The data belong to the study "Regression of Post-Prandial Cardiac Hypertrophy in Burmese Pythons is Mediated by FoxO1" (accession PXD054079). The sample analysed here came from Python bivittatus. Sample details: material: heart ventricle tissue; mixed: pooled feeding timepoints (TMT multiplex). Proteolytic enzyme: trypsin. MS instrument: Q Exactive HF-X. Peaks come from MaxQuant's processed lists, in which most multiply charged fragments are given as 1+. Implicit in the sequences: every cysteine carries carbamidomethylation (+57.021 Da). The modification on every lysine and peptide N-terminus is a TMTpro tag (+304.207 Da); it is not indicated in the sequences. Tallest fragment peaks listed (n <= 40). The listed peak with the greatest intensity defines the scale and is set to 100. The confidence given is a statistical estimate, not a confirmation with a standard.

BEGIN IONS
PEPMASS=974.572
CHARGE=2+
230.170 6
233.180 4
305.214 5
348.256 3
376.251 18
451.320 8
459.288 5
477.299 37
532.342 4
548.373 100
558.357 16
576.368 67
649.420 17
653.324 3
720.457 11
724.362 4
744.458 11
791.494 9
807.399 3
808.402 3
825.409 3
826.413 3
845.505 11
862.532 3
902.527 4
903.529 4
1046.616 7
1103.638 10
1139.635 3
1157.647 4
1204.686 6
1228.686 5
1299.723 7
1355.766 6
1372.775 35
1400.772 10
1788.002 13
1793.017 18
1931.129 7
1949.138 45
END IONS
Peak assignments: 451.32 y1+ +K, 548.37 y2+ +P, 649.42 y3+ +T, 720.46 y4+ +A, 791.49 y5+ +A, 862.53 y6+ +A, 1046.62 y8+ +PS, 1103.64 y9+ +G, 1204.69 y10+ +T, 1372.78 y12+ +PA, 376.25 b1+ +A, 477.30 b2+ +T, 576.37 b3+ +V, 744.46 b5+ +PA, 845.51 b6+ +T, 902.53 b7+ +G, 1157.65 b10+ +PSA, 1228.69 b11+ +A, 1299.72 b12+ +A, 1400.77 b13+ +T, 459.29 b2-H2O+, 558.36 b3-H2O+, 1139.64 b10-H2O+, 348.26 a1+, 305.21 cleaved tag, 903.53 b7+ 13C
Candidate sequences: {"ATVPATGPSAAATPK": "very high"}
PTMs: only the fixed ones
Elemental formula: C74[13C]14H148N18[15N]4O26
Matched intensity: 77%
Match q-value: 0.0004
Species: Python bivittatus
Observed mass: 1947.129 Da
Residues whose order the peaks leave open: P4-A5, P8-S9